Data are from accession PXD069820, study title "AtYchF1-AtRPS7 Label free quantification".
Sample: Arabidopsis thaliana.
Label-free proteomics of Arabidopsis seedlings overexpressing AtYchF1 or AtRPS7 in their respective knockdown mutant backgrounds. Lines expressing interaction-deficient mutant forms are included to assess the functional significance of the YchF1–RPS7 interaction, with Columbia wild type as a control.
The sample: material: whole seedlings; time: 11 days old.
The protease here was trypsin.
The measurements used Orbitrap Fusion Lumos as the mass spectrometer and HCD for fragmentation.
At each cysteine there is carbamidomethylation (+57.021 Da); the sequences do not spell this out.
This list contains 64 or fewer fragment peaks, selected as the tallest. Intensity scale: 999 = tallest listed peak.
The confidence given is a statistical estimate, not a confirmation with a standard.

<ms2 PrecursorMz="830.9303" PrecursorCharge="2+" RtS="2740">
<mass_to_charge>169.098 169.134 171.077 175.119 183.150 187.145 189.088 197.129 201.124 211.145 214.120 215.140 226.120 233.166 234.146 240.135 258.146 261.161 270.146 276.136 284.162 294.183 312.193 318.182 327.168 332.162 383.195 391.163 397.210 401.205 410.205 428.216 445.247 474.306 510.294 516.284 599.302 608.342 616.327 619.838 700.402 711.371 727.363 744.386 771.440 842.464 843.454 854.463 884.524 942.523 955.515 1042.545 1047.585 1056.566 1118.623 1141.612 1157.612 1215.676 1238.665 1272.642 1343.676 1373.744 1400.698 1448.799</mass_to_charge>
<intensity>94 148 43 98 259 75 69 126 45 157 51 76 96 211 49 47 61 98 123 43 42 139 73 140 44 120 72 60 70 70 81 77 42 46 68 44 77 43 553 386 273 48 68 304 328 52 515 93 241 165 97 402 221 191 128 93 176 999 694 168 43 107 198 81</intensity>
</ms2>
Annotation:
* 175.119 = y1 +R
* 616.327 = y5
* 744.386 = y6 +Q
* 843.454 = y7 +V
* 942.523 = y8 +V
* 1056.566 = y9 +N
* 1157.612 = y10 +T
* 1272.642 = y11 +D
* 1343.676 = y12 +A
* 1400.698 = y13 +G
* 261.161 = b2 +LF
* 318.182 = b3 +G
* 599.302 = y5-NH3
* 727.363 = y6-NH3
* 233.166 = a2
* 276.136 = int(FGA)
* 391.163 = int(FGAD)
Proposed sequence: LFGADTNVVQPMNVR
How sure: 0.99
Mods: none | Molecular formula: C72H117N21O22S | Mass error: +3.5 ppm | Share of listed intensity explained: 31% | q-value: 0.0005 | Measured neutral mass: 1659.846 Da | Peptide ends: one end was not made by the enzyme | Order not fixed by the main ion series: L1-F2, P11-V14